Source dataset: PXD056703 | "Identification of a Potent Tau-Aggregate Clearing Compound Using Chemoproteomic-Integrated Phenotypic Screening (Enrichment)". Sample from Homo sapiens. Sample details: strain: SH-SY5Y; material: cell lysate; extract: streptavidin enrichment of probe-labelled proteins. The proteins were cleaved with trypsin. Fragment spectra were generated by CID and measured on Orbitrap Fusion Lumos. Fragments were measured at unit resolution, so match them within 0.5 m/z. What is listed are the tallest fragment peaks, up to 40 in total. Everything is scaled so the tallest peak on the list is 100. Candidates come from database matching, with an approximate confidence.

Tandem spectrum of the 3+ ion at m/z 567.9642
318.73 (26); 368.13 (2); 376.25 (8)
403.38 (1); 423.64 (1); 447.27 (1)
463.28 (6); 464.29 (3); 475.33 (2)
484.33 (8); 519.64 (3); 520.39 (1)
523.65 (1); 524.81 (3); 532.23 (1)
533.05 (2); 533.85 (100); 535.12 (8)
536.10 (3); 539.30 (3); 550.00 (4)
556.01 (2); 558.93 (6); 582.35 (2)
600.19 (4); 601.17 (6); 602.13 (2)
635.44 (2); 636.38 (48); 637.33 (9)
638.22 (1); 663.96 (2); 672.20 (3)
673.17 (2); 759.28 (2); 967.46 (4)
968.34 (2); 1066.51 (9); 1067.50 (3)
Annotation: 376.25 -> y1; 539.30 -> y2; 636.38 -> y3; 318.73 -> y3++; 967.46 -> b9; 484.33 -> b9++; 1066.51 -> b10; 533.85 -> b10++; 475.33 -> b9-H2O++; 524.81 -> b10-H2O++; 637.33 -> y3 13C; 968.34 -> b9 13C; 1067.50 -> b10 13C
Sequence: DHQPAPYSAVPYK(tmt) (firm)
Modifications: a TMT 6/10/11-plex tag on K13
Monoisotopic mass: 1700.8725 Da
Precursor error: -1.0 ppm
Matched intensity: 76%
Cleavages seen: 4 of 12
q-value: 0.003
Protein: Paired mesoderm homeobox protein 2A (PHOX2A, O14813)
Protein positions: 64-76
Species: Homo sapiens